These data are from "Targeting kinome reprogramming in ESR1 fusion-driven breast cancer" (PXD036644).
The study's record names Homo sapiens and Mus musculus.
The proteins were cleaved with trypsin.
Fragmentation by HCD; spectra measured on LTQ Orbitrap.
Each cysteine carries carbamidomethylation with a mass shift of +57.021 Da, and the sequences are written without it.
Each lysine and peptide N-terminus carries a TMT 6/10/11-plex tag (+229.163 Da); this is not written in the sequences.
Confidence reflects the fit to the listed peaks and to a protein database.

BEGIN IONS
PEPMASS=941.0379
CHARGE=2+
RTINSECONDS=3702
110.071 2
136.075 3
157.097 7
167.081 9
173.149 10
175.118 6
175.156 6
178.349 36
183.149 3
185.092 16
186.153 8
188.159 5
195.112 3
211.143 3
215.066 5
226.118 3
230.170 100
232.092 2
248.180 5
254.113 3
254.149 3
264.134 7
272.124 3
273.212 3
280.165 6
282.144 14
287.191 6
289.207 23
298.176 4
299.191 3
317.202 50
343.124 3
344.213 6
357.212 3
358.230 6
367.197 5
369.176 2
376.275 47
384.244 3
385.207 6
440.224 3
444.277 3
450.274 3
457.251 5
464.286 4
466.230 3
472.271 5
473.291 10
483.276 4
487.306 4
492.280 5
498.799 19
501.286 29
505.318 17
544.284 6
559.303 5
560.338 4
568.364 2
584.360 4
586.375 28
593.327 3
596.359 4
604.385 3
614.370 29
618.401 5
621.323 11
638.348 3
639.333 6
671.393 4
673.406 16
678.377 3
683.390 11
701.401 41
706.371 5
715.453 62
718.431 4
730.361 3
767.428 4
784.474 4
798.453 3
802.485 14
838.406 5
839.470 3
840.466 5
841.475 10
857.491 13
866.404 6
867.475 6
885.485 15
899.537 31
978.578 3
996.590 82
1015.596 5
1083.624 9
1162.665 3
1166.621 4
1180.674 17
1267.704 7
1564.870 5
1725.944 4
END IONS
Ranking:
#1 SPSLSPSPPSPLEK (prob. 50%)
#2 SPSLSPSPPSPIEK (prob. 50%)
Measured neutral mass: 1880.061 Da
Fragment ions, taking the likeliest candidate:
376.275	y1
505.318	y2
618.401	y3
715.453	y4
802.485	y5
899.537	y6
996.590	y7
498.799	y7++
1083.624	y8
1180.674	y9
1267.704	y10
1564.870	y13
317.202	b1
501.286	b3
614.370	b4
701.401	b5
798.453	b6
885.485	b7
1166.621	b10
487.306	y2-H2O
784.474	y5-H2O
978.578	y7-H2O
1162.665	y9-H2O
483.276	b3-H2O
596.359	b4-H2O
683.390	b5-H2O
867.475	b7-H2O
289.207	a1
473.291	a3
586.375	a4
673.406	a5
857.491	a7
157.097	int(PS-CO)
167.081	int(PS-H2O)
183.149	int(PL-CO)
185.092	int(PS)
195.112	int(PP)
211.143	int(PL)
254.113	int(SPS-H2O)
264.134	int(PSP-H2O)
272.124	int(SPS)
280.165	int(PSL-H2O)
282.144	int(PSP)
298.176	int(PSL)
369.176	int(SPSP)
385.207	int(PSLS)
466.230	int(PSPPS)
492.280	int(PPSPL)
621.323	int(PPSPLE)
230.170	cleaved tag